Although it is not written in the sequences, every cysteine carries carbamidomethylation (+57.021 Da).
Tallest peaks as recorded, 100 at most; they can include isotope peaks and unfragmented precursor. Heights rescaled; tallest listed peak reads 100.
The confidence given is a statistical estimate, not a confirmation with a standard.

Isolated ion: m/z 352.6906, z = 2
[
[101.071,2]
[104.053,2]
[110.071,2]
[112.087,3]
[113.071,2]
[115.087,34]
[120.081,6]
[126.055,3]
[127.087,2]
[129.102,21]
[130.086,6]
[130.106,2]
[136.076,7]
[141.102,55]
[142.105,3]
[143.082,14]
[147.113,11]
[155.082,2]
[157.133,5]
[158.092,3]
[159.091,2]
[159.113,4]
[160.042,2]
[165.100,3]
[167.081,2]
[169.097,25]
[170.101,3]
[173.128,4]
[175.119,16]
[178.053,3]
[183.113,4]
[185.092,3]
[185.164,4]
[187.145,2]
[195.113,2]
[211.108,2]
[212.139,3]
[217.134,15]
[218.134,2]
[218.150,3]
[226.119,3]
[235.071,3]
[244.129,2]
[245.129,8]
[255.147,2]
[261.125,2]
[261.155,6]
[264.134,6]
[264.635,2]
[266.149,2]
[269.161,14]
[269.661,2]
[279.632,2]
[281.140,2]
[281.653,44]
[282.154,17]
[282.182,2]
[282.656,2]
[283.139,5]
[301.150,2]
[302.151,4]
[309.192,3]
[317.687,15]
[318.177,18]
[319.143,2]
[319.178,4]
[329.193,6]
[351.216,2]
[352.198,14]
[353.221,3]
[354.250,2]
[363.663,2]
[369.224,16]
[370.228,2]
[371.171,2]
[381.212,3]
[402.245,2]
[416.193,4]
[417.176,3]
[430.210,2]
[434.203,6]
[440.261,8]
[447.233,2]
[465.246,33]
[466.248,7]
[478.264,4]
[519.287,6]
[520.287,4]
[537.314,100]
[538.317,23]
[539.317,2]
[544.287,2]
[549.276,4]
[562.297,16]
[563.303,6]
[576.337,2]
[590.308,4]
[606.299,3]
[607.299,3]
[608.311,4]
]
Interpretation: AAPFGNK
Probability: 95%
Not ruled out: none
Elemental formula: C32H49N9O9
Intensity explained: 35%
Backbone bonds with an ion: 5 of 6
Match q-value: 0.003
Measured neutral mass: 703.367 Da
Annotation: 147.113 y(1), 261.155 y(2), 318.177 y(3), 465.246 y(4), 562.297 y(5), 281.653 y(5)++, 143.082 b(2), 129.102 y(1)-H2O, 130.086 y(1)-NH3, 244.129 y(2)-NH3, 301.150 y(3)-NH3, 447.233 y(4)-H2O, 115.087 a(2), 212.139 a(3), 302.151 int(PFG), 319.143 int(FGN), 416.193 int(PFGN), 120.081 F immonium, 130.106 y(1)-H2O M+1, 282.154 y(5)++ M+1, 282.656 y(5)++ M+2, 319.178 y(3) M+1, 466.248 y(4) M+1, 563.303 y(5) M+1

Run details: Sample from Chlamydomonas reinhardtii. The sample: strain: 21gr (CC-1690, mt+); genotype: wild type; material: cilia. Proteolytic enzyme: trypsin. Peptides were fragmented with HCD and the spectra were recorded on Q Exactive HF.